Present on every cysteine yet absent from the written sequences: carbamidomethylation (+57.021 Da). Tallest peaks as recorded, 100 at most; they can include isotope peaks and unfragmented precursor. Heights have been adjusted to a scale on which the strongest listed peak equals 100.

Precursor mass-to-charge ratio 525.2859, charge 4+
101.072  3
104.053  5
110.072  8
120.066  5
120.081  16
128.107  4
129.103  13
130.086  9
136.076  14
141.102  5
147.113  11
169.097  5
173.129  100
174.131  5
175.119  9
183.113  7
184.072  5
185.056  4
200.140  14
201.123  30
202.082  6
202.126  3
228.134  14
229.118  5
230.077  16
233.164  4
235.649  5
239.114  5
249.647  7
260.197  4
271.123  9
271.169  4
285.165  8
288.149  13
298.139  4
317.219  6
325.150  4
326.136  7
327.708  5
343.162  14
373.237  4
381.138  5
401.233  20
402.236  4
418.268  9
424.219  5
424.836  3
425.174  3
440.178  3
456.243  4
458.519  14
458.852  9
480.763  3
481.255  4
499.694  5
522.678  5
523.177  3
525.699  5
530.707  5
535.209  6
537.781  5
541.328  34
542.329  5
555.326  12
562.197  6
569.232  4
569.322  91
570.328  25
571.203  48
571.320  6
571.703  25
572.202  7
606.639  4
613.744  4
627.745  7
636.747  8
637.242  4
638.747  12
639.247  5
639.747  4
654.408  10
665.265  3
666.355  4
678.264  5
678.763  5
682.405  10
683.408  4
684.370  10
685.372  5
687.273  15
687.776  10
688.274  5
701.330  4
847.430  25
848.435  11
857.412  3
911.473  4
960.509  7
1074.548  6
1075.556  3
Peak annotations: 147.113 y1, 260.197 y2, 317.219 y3, 418.268 y4, 555.326 y5, 684.370 y6, 847.430 y7, 424.219 y7++, 960.509 y8, 480.763 y8++, 1074.548 y9, 537.781 y9++, 288.149 b2, 401.233 b3, 201.123 b3++, 249.647 b4++, 569.322 b5, 285.165 b5++, 682.405 b6, 911.473 b8, 456.243 b8++, 129.103 y1-H2O, 130.086 y1-NH3, 666.355 y6-H2O, 271.123 b2-NH3, 481.255 b4-NH3, 373.237 a3, 541.328 a5, 343.162 int. IND, 104.053 imm(M), 110.072 imm(H), 136.076 imm(Y), 402.236 b3 isotope, 542.329 a5 isotope, 570.328 b5 isotope, 683.408 b6 isotope, 685.372 y6 isotope, 848.435 y7 isotope, 1075.556 y9 isotope
Possible sequences:
#1 MRIPAINDLNLYEHTGLK (confident, 99%)
PTMs: none
Formula: C93H152N26O27S
Mass error: +4.9 ppm
Explained intensity: 47%
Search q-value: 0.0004
Specificity: one end was not made by the enzyme
Order not fixed by the main ion series: M1-R2, N7-D8

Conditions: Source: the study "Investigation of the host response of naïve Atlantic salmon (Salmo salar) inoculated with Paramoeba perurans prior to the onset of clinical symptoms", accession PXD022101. Organism(s): Salmo salar. Conditions of this sample: material: blood serum. The protein sample was treated with trypsin for digestion. The instrument in this experiment was Q Exactive; ions were fragmented by HCD.